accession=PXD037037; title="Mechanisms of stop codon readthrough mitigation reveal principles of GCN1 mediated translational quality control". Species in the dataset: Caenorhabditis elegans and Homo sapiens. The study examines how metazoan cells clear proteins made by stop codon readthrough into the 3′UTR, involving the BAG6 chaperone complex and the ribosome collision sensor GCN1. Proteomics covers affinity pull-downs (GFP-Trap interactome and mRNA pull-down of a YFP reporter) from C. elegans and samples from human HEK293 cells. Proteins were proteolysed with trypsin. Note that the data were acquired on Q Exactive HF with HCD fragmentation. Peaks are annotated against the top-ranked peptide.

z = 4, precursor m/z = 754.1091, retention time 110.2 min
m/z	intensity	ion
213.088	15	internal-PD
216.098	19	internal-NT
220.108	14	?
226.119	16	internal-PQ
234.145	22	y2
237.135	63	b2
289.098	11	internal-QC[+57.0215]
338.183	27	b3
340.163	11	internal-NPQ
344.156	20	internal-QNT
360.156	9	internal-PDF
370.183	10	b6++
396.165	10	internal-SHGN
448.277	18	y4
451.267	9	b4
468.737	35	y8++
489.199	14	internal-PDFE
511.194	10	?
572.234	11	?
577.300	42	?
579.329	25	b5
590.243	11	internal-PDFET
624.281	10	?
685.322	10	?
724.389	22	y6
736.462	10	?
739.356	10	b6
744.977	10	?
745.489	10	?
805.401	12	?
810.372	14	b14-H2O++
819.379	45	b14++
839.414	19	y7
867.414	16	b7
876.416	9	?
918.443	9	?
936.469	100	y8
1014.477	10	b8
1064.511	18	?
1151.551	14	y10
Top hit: VHTLQC[+57.0215]QFLDSHGNPQNTPDFETLSK
Match probability: 99%
Chemical formula: C130H197N37O44S
Monoisotopic mass: 3012.4036 Da
Bonds covered: 14 of 25
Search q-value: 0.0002
From protein: Chondroitin proteoglycan 4 domain-containing protein (gldi-5, Q17966)
Location: 312-337
Species: Caenorhabditis elegans
Precursor neutral mass: 3012.407 Da
Stretches of unproven order: V1-H2, L9-N14, P15-Q16, N17-T18, F21-E22, T23-L24, S25-K26